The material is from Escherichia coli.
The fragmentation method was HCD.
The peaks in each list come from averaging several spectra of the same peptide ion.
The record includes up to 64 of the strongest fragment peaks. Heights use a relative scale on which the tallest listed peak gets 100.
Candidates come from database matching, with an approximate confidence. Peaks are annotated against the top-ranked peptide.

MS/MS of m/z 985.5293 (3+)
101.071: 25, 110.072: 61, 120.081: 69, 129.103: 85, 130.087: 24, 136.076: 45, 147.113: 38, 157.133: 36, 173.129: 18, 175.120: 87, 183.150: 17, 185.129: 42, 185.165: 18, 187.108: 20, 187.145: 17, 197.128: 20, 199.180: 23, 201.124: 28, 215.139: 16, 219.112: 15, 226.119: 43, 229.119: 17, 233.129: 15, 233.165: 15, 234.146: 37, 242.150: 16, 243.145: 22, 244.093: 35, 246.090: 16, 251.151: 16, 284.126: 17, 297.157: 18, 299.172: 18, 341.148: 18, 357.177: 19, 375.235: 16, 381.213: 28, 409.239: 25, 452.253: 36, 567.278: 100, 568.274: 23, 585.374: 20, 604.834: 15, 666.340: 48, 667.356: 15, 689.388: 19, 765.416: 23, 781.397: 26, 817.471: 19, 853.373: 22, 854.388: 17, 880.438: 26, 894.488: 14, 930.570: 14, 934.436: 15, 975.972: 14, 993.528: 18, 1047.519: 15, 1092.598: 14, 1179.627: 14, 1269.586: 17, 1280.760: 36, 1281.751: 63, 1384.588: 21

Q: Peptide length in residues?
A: A total of 29 residues.

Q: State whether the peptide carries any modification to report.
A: Yes, it is modified: deamidation on N25.

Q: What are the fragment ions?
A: 147.113 y1 +K, 234.146 y2 +S, 381.213 y3 +F, 452.253 y4 +A, 567.278 y5 +N(deam), 765.416 y7 +VV, 880.438 y8 +D, 993.528 y9 +L, 1092.598 y10 +V, 1179.627 y11 +S, 185.129 b2 +LA, 299.172 b3 +N, 817.471 b8, 409.239 b8++, 689.388 b13++, 129.103 y1-H2O, 130.087 y1-NH3, 157.133 a2, 187.108 internal-SV, 201.124 internal-LD-CO, 219.112 internal-AF, 229.119 internal-LD, 242.150 internal-LGA, 243.145 internal-NK, 251.151 internal-HI, 667.356 internal-PGVHIY, 110.072 imm. H, 120.081 imm. F, 136.076 imm. Y, 568.274 y5 iso1

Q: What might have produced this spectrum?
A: LANKPGVHIYNLGAGVGNSVLDVVN(deam)AFSK
Estimated confidence: very strong

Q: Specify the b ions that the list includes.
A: b2, b3, b8 and b13.

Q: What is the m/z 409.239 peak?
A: The peak at m/z 409.239 is b8++: the first 8 residues (LANKPGVH), charge 2+.

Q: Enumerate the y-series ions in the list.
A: y1, y2, y3, y4, y5, y7, y8, y9, y10 and y11.